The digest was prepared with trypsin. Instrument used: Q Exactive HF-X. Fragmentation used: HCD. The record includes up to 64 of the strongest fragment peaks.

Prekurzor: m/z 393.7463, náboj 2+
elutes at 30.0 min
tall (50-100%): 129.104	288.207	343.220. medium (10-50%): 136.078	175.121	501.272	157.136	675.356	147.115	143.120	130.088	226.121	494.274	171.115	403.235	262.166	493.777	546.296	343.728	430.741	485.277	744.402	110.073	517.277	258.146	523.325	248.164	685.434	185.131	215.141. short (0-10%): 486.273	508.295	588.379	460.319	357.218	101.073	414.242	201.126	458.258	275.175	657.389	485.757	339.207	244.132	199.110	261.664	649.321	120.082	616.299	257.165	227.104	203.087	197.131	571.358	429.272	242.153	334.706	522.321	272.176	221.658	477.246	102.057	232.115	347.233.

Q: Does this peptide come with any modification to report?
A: Nope.

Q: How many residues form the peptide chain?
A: The peptide has 7 residues.

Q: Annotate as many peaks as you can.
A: y1-H2O 129.104; y6²⁺ 343.220; y1 147.115; y1-NH3 130.088; a2 171.115; y2 248.164; y6 685.434; y5 588.379; y4 460.319; immonium Q 101.073; b2 199.110; y5-NH3 571.358; y6-NH3²⁺ 334.706; y4-H2O²⁺ 221.658; y3 347.233

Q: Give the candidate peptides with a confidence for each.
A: TPQLVTK (99%)

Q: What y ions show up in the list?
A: y1, y2, y3, y4, y5 and y6.

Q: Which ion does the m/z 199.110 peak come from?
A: The annotation at m/z 199.110 is b2, which stands for the first 2 residues (TP), charge 1+.